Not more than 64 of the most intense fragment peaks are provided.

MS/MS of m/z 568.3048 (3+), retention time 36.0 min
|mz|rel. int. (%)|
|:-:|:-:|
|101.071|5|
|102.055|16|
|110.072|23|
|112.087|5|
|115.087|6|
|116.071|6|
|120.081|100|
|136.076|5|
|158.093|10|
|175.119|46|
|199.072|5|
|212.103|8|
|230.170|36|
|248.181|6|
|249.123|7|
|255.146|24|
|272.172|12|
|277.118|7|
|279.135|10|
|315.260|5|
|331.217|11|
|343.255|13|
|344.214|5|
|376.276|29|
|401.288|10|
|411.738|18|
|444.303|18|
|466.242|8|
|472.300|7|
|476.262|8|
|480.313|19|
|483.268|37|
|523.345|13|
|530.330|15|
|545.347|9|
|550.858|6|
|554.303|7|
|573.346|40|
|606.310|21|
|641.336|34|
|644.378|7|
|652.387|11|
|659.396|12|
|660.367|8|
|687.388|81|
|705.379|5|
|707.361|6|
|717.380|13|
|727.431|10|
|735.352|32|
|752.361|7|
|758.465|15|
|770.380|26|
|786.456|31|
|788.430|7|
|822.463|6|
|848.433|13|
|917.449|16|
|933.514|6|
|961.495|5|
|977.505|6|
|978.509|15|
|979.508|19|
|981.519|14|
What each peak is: 175.12 y1 +R, 272.17 y2 +P, 483.27 y4 +PN, 554.30 y5 +A, 641.34 y6 +S, 770.38 y7 +E, 917.45 y8 +F, 331.22 b1 +[+229.1629]-T, 444.30 b2 +I, 573.35 b3 +E, 687.39 b4 +N, 786.46 b5 +V, 158.09 y1-NH3, 255.15 y2-NH3, 466.24 y4-NH3, 545.35 a3, 659.40 a4, 758.47 a5, 212.10 PN internal, 249.12 FE-CO internal, 277.12 FE internal, 102.06 E immonium, 112.09 R-NH3 immonium, 120.08 F immonium, 230.17 tag ion
Proposed sequence: [+229.1629]-TIENVFESAPNPR
Certainty: 99%
Could also be: none found
Monoisotopic mass: 1701.8889 Da; Precursor error: +2.2 ppm; Explained intensity: 59%; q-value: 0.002; From protein: Collagen alpha-3(VI) chain (COL6A3, P12111); Taxon: Homo sapiens; Stretches of unproven order: P10-N11

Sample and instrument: Taxon: Homo sapiens. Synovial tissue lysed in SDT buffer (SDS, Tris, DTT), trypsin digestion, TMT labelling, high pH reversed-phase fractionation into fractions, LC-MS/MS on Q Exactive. Sample details: run type: fraction series; material: synovial tissue; mixed groups: rheumatoid arthritis pools and osteoarthritis pools; extract: high pH reversed-phase peptide fraction. Digested with trypsin. The peptide ions were fragmented by HCD; the mass spectrometer was Q Exactive.